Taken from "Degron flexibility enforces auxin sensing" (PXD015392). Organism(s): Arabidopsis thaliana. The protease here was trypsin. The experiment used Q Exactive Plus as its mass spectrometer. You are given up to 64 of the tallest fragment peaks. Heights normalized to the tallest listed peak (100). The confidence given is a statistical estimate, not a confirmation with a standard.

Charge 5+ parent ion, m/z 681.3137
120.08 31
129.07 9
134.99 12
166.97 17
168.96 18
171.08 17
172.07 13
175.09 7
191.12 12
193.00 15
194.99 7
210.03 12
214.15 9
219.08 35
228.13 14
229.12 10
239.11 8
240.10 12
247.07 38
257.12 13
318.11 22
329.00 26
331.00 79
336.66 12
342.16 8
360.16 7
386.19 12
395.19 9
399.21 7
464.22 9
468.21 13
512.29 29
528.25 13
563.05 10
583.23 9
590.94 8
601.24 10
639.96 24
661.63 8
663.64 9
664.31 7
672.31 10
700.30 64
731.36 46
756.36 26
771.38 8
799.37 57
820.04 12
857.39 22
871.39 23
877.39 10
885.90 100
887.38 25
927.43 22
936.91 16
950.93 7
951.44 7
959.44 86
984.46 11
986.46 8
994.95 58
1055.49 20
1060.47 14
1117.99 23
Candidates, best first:
1. GFHGDSVVQQIDMAFGN[Deamidated]SNRQEIDEDLHSR | uncertain, 45%
2. GFHGDSVVQQIDMAFGNSN[Deamidated]RQEIDEDLHSR | uncertain, 45%
3. GFHGDSVVQQIDMAFGNSNRQ[Deamidated]EIDEDLHSR | outside chance, 5%
Same sequence; the site is what is uncertain.
Peak labels, assuming the first: 885.90: y15^2 | 959.44: y16^2 | 700.30: b7 | 994.95: y17^2 | 799.37: b8 | 247.07: int. DM | 219.08: int. DM-CO | 120.08: immonium F | 512.29: y4 | 756.36: y6 | 639.96: y16^3 | 871.39: y7 | 1117.99: y19^2 | 857.39: y14^2 | 927.43: b9 | 318.11: int. DMA | 1055.49: b10 | 228.13: int. VQ | 1060.47: y18^2 | 257.12: int. QQ | 528.25: b10^2 | 984.46: y8 | 877.39: y15-NH3^2 | 229.12: int. ID | 672.31: a7 | 601.24: b6 | 583.23: b6-H2O | 663.64: y17^3 | 464.22: b9^2 | 590.94: y15^3 | 342.16: b3 | 771.38: a8 | 360.16: int. IDM | 950.93: y16-NH3^2 | 399.21: y3